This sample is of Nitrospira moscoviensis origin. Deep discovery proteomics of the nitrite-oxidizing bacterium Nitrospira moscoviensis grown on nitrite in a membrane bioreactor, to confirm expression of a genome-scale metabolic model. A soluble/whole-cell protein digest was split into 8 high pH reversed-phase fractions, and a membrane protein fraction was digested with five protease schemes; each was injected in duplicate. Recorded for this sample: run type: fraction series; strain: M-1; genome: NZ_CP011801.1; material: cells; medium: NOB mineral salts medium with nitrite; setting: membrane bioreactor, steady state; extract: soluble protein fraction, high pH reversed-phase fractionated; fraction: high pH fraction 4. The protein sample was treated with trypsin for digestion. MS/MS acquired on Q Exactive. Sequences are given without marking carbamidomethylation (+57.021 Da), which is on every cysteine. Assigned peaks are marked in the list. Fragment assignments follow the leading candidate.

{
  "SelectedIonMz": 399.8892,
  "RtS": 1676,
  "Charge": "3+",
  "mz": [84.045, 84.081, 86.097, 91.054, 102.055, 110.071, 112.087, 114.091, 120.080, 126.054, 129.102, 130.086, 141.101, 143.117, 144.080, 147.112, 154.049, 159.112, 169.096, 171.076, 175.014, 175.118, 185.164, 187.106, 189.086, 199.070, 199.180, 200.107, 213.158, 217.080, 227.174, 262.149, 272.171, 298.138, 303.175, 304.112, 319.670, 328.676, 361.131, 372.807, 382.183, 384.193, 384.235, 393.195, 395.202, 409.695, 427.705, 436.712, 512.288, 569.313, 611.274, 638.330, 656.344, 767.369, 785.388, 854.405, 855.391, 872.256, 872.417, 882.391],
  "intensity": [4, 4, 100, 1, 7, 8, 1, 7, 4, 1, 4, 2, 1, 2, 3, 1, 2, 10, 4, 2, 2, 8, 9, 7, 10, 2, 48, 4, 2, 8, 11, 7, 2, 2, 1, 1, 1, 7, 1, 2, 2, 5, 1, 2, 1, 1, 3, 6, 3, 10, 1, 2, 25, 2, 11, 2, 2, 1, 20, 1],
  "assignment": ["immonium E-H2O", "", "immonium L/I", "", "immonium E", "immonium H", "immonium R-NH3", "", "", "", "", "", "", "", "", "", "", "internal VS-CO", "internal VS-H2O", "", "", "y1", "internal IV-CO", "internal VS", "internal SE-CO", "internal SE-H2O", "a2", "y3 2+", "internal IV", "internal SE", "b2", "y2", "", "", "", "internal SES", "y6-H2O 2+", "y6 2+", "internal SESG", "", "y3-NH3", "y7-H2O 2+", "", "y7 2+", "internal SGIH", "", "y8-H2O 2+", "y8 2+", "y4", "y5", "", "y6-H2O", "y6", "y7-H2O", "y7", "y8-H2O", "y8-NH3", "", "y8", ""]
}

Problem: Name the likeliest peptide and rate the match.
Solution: LIVSESGIHSR (confidence 0.99)

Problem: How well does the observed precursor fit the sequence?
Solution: Compared with the calculated m/z (399.8911), the error amounts to -4.6 ppm.

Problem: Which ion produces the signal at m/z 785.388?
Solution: Peak at m/z 785.388, assigned y7: the last 7 residues (ESGIHSR), charge 1+.

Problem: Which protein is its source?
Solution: Indole-3-glycerol phosphate synthase (trpC, A0A0K2GCM6), residues 221 to 231.

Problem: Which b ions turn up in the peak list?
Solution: b2.